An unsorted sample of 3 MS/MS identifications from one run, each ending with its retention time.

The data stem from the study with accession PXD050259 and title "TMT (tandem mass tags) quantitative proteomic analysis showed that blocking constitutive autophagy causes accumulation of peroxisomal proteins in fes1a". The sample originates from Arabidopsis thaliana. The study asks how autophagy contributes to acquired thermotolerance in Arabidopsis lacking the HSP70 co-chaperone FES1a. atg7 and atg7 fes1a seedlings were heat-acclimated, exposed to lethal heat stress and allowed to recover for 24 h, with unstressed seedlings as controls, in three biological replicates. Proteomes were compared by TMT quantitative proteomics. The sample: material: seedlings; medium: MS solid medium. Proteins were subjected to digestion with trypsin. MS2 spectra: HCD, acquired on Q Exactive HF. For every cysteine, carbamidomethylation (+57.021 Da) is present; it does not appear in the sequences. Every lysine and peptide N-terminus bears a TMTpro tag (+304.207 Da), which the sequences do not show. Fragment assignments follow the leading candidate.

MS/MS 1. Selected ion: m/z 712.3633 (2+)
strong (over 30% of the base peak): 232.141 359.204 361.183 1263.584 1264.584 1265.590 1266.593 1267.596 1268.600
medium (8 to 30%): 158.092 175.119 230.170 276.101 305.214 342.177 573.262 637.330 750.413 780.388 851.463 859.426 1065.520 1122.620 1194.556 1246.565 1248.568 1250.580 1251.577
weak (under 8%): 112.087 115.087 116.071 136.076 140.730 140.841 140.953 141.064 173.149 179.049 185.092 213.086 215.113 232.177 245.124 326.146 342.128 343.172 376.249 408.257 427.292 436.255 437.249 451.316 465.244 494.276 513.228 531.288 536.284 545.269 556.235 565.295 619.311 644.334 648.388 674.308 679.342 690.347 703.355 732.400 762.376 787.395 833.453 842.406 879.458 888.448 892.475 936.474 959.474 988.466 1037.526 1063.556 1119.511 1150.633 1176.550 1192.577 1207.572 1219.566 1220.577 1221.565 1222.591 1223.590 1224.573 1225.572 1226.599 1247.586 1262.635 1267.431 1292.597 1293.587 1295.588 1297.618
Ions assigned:
  175.119 y1 +R
  232.141 y2 +G
  361.183 y3 +E
  573.262 y5 +PD
  674.308 y6 +T
  787.395 y7 +I
  888.448 y8 +T
  959.474 y9 +A
  465.244 b1 +C
  536.284 b2 +A
  637.330 b3 +T
  750.413 b4 +I
  851.463 b5 +T
  1192.577 b8 +PDE
  158.092 y1-NH3
  215.113 y2-NH3
  343.172 y3-H2O
  556.235 y5-NH3
  732.400 b4-H2O
  833.453 b5-H2O
  437.249 a1
  703.355 p-H2O^2
  342.128 int(PDE)
  112.087 R-NH3 immonium
  305.214 whole tag
Putative peptide: CATITPDEGR (prob. 0.99)
Recorded at 30.7 min

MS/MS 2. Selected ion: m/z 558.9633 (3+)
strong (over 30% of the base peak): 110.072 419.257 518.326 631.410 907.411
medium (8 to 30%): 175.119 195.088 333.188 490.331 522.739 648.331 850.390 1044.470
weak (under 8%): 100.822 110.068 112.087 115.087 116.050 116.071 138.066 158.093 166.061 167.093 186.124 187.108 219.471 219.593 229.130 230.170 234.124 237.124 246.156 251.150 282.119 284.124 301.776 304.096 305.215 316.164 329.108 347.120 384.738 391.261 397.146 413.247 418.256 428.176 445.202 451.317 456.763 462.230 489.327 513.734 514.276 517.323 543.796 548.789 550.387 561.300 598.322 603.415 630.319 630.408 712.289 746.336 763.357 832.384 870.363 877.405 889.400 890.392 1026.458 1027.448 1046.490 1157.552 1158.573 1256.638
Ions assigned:
  175.119 y1 +R
  246.156 y2 +A
  333.188 y3 +S
  462.230 y4 +E
  561.300 y5 +V
  648.331 y6 +S
  763.357 y7 +D
  850.390 y8 +S
  907.411 y9 +G
  1044.470 y10 +H
  522.739 y10^2
  1157.552 y11 +I
  419.257 b1 +N
  518.326 b2 +V
  631.410 b3 +I
  384.738 b4^2 +H
  413.247 b5^2 +G
  456.763 b6^2 +S
  514.276 b7^2 +D
  158.093 y1-NH3
  229.130 y2-NH3
  316.164 y3-NH3
  445.202 y4-NH3
  630.319 y6-H2O
  746.336 y7-NH3
  832.384 y8-H2O
  889.400 y9-H2O
  890.392 y9-NH3
  1026.458 y10-H2O
  1027.448 y10-NH3
  513.734 y10-H2O^2
  548.789 b8-H2O^2
  598.322 b9-H2O^2
  391.261 a1
  490.331 a2
  603.415 a3
  167.093 int(HG-CO)
  187.108 int(SV)
  195.088 int(HG)
  251.150 int(IH)
  282.119 int(HGS)
  347.120 int(GSDS)
  397.146 int(HGSD)
  110.072 H immonium
  112.087 R-NH3 immonium
  305.215 whole tag
Putative peptide: NVIHGSDSVESAR (prob. 0.99)
Recorded at 26.9 min

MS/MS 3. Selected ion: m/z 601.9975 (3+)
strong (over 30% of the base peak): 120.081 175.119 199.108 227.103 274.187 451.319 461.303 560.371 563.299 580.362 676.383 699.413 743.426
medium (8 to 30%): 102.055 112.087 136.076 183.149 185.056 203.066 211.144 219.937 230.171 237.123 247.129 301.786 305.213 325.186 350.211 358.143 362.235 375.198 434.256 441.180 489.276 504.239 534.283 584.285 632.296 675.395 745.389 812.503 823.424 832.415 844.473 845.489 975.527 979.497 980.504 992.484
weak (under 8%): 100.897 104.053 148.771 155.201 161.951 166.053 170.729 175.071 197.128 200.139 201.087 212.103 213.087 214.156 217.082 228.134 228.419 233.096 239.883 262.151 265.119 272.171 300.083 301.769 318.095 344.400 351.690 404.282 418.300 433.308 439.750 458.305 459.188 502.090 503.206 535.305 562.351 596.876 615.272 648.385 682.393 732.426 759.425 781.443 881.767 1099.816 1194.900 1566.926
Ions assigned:
  175.119 y1 +R
  262.151 y2 +S
  489.276 y4 +NI
  699.413 y6 +PL
  350.211 y6^2
  812.503 y7 +L
  362.235 b1 +G
  461.303 b2 +V
  560.371 b3 +V
  675.395 b4 +D
  992.484 b7 +SDD
  682.393 y6-NH3
  433.308 a2
  300.083 int(DSD-H2O)
  318.095 int(DSD)
  325.186 int(PLN)
  112.087 R-NH3 immonium
  305.213 whole tag
Putative peptide: GVVDSDDLPLNISR (prob. 0.99)
Recorded at 70.1 min